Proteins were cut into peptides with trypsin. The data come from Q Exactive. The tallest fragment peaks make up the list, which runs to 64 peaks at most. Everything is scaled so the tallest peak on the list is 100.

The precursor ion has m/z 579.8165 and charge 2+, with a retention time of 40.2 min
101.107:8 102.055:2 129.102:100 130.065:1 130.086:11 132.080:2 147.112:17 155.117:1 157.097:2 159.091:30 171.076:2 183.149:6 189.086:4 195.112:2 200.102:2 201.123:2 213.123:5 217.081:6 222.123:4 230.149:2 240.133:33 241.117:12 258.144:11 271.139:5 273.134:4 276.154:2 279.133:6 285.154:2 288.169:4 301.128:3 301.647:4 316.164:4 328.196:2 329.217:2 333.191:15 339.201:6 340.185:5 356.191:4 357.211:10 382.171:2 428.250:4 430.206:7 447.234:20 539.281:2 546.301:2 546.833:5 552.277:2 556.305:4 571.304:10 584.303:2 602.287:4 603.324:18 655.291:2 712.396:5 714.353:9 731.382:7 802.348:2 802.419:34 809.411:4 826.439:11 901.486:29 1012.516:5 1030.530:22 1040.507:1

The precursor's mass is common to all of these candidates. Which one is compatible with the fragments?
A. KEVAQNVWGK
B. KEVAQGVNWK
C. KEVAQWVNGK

B - KEVAQGVNWK.

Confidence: very strong
Peak assignments: 101.107 [a1], 102.055 [immonium E], 129.102 [y1-18], 130.086 [y1-17], 147.112 [y1], 157.097 [internal GV], 159.091 [immonium W], 200.102 [internal AQ], 230.149 [a2], 240.133 [b2-18], 241.117 [b2-17], 258.144 [b2], 271.139 [internal GVN], 273.134 [internal NW-28], 285.154 [internal QGV], 301.128 [internal NW], 316.164 [y2-17], 329.217 [a3], 333.191 [y2], 339.201 [b3-18], 340.185 [b3-17], 356.191 [internal VAQG], 357.211 [b3], 428.250 [b4], 430.206 [y3-17], 447.234 [y3], 539.281 [b5-17], 546.301 [y4], 556.305 [b5], 571.304 [p-17(2+)], 603.324 [y5], 712.396 [b7], 714.353 [y6-17], 731.382 [y6], 802.419 [y7], 809.411 [b8-17], 826.439 [b8], 901.486 [y8], 1012.516 [b9], 1030.530 [y9]